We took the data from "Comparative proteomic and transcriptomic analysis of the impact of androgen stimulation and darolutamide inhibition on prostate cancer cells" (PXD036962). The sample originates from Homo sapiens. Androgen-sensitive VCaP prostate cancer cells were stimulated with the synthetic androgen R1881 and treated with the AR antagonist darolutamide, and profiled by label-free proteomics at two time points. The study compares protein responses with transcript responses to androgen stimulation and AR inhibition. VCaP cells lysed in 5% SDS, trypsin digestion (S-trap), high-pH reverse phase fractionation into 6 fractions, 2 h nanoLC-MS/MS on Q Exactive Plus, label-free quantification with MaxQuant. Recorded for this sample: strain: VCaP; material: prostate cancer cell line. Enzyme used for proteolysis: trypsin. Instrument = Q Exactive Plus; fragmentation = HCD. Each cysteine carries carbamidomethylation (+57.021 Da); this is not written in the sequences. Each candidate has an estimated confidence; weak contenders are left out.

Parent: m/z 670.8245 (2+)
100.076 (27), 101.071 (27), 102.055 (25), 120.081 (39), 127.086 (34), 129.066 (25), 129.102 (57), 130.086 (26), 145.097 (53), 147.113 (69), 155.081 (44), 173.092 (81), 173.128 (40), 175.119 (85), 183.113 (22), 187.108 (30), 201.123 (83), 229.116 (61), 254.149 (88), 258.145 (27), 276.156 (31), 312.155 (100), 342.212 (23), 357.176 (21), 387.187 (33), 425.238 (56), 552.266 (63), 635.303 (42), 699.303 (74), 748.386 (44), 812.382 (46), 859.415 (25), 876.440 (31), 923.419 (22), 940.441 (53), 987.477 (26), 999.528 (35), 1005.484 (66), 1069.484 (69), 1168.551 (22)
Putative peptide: ATVEQLM(+15.99)FEEK
Match confidence: firm
Monoisotopic mass: 1339.6330 Da; Precursor error: +1.1 ppm; Backbone bonds with an ion: 9 of 10; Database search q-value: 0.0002; Taxon: Homo sapiens; Residues whose order the peaks leave open: F8-E9
Explained peaks: 101.071 -> immonium Q, 102.055 -> immonium E, 120.081 -> immonium F, 129.102 -> y1-18, 130.086 -> y1-17, 145.097 -> a2, 147.113 -> y1, 155.081 -> b2-18, 173.092 -> b2, 173.128 -> internal TV-28, 183.113 -> internal TV-18, 201.123 -> internal TV, 229.116 -> internal VE, 254.149 -> b3-18, 258.145 -> y2-18, 276.156 -> y2, 357.176 -> internal VEQ, 387.187 -> y3-18, 552.266 -> y4, 635.303 -> y10^2, 699.303 -> y5, 748.386 -> y6-64, 812.382 -> y6, 876.440 -> y7-64, 923.419 -> y7-17, 940.441 -> y7, 1005.484 -> y8-64, 1069.484 -> y8, 1168.551 -> y9